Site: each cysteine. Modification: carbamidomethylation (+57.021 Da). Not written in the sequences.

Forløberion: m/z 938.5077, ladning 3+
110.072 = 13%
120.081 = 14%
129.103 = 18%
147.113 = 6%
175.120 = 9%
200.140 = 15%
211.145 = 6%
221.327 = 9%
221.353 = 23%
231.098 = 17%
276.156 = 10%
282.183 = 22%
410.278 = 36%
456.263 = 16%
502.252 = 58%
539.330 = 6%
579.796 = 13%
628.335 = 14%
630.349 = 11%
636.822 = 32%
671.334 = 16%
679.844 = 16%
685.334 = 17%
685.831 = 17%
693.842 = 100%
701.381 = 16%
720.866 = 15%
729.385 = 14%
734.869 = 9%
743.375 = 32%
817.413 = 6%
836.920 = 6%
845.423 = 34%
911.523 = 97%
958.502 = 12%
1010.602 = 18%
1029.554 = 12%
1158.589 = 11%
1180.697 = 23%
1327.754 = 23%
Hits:
#1 TELHLNHLAENNVFGIVPLAKPEEK as its M+1 isotope: highly likely
Modifications: none
Theoretical neutral mass: 2811.4919 Da
Residues the ladder does not order: T1-E2, L3-H7, G15-I16, P18-L19, P22-E23
Assigned peaks: 693.84: b12++; 911.52: y8+; 502.25: y4+; 410.28: int(PLAK); 845.42: b7+; 743.38: b13++; 636.82: b11++; 1327.75: y12+; 1180.70: y11+; 282.18: int(PLA); 1010.60: y9+; 129.10: y1-H2O+; 231.10: b2+; 685.83: b12-NH3++ isotope; 685.33: b12-NH3++; 456.26: y8++; 701.38: y6+; 200.14: int(AK); 120.08: imm F; 579.80: b10++; 110.07: imm H; 1029.55: b9+; 958.50: b8+; 630.35: y5+; 1158.59: b10+; 276.16: y2+; 734.87: b13-NH3++; 211.15: int(PL); 147.11: y1+; 836.92: b15-NH3++

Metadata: The sample was obtained from Homo sapiens. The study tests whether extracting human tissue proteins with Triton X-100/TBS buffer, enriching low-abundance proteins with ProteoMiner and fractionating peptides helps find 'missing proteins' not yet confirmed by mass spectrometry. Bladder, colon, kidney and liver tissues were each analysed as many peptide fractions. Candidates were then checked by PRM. Peptides were generated by digestion with trypsin. MS2 fragmentation method: HCD.